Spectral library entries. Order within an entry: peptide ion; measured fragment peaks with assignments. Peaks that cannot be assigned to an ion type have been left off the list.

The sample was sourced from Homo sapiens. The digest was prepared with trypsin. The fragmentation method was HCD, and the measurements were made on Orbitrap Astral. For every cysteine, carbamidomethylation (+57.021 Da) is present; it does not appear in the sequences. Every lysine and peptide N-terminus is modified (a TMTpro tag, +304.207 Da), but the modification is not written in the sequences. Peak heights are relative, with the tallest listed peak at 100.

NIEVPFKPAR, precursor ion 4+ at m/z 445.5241
'120.081': 2.8 F immonium, '169.097': 1.2 internal PA, '175.119': 6.8 y1
'217.132': 7.1 internal PF-CO, '243.134': 1.6 internal IE, '245.128': 2.5 internal PF
'305.216': 4.3 cleaved tag, '326.182': 1.4 y3-NH3, '340.550': 2.6 y6 3+
'343.207': 7.6 y3, '379.746': 1.3 y4-NH3 2+, '388.258': 6.0 y4 2+
'391.261': 2.3 a1, '419.258': 28.3 b1, '461.795': 3.2 y5 2+
'504.348': 8.1 a2, '510.318': 100.0 y6 2+, '532.341': 15.9 b2
'559.853': 10.0 y7 2+, '624.379': 3.7 y8 2+, '633.393': 3.9 a3
'661.383': 38.2 b3, '677.428': 5.3 internal PFK, '760.452': 13.5 b4
'857.506': 1.2 b5
Posterior probability: 99%